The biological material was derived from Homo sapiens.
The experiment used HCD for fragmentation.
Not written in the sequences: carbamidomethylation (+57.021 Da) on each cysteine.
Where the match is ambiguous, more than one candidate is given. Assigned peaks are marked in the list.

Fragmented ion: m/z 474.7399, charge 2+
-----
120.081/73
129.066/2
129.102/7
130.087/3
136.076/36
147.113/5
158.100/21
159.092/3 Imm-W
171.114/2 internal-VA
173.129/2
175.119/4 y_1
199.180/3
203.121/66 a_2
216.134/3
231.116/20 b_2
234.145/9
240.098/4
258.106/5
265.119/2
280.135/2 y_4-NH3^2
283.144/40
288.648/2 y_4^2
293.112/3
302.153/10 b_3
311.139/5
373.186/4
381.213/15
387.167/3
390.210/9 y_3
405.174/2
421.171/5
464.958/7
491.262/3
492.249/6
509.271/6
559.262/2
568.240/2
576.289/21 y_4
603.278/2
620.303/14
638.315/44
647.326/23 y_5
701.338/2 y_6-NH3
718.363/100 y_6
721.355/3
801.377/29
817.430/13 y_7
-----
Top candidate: MVAAWSQR
Confidence in the match: very strong, 99%
PTMs: none
Monoisotopic mass: 947.4647 Da
Mass error: +0.6 ppm
Matched intensity: 43%
Cleavages seen: 6 of 7
From protein: Ribosyldihydronicotinamide dehydrogenase [quinone] (NQO2, P16083)
Position in protein: 204-211
Stretches of unproven order: S6-Q7